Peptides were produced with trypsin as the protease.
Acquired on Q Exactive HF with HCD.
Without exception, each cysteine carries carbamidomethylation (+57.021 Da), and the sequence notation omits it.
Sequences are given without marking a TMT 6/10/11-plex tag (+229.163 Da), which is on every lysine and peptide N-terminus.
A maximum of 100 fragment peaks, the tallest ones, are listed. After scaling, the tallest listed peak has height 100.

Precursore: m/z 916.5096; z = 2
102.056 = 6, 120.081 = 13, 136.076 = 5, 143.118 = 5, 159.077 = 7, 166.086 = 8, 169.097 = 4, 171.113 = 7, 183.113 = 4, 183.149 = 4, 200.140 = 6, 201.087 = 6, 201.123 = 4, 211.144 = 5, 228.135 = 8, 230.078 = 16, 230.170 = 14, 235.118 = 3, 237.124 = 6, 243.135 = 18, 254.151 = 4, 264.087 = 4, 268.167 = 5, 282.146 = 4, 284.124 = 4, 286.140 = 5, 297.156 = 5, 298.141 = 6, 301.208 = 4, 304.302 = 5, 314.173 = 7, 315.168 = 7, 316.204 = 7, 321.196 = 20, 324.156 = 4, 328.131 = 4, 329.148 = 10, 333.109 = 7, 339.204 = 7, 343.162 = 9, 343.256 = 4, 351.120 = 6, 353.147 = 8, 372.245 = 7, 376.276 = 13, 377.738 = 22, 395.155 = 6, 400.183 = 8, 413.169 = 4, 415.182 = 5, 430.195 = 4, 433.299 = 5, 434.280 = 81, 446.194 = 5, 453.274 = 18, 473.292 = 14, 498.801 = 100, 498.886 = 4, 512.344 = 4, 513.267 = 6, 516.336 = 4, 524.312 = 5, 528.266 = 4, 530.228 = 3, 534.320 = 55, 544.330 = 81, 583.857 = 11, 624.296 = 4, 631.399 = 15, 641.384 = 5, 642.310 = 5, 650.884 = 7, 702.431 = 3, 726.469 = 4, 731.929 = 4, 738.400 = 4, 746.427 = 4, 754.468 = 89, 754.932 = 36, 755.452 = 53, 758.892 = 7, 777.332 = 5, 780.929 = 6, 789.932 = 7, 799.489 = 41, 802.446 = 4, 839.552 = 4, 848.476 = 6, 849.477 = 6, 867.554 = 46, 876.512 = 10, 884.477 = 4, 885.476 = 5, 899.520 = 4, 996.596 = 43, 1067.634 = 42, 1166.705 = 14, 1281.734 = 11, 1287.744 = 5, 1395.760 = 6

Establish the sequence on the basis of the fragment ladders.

Precursor record: m/z 916.5096 | charge 2+ | neutral mass 1831.005 Da.

y-ion series, C-terminus onward, starting at 19.018 (water plus a proton):
y1 166.086: +147.068 = F
y2 237.124: +71.038 = A
y3 324.156: +87.032 = S
MH+ exceeds the last y ion by 1507.86, corresponding to unidentified residues

b-ion ladder, read starting at the N-terminus, from a single proton (1.007):
b1 301.208: +300.201 = A with the terminal +229.16
b2 372.245: +71.037 = A
b3 473.292: +101.047 = T
b4 544.330: +71.038 = A
b5 641.384: +97.054 = P
b6 754.468: +113.084 = L/I
b7 867.554: +113.086 = L/I
b8 996.596: +129.042 = E
b9 1067.634: +71.038 = A
b10 1166.705: +99.071 = V
b11 1281.734: +115.029 = D
b12 1395.760: +114.026 = N

Joining the ladders at b 1395.760 and y 324.156: 113.10 = L/I

We match the spectrum to AATAPLLEAVDNLSAF, calculated mass 1830.993 Da. Telling L from I takes more than these masses.

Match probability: 99%
What each peak is: 102.056 (imm E), 120.081 (imm F), 166.086 (y1), 230.170 (intact tag), 237.124 (y2), 286.140 (AVD internal), 297.156 (NLS-H2O internal), 301.208 (b1), 314.173 (LEA internal), 315.168 (NLS internal), 324.156 (y3), 329.148 (VDN internal), 343.162 (DNL internal), 372.245 (b2), 400.183 (AVDN internal), 415.182 (EAVD internal), 430.195 (DNLS internal), 453.274 (PLLE internal), 473.292 (b3), 516.336 (a4), 524.312 (PLLEA internal), 544.330 (b4), 641.384 (b5), 726.469 (a6), 754.468 (b6), 839.552 (a7), 867.554 (b7), 996.596 (b8), 1067.634 (b9), 1166.705 (b10), 1281.734 (b11), 1395.760 (b12)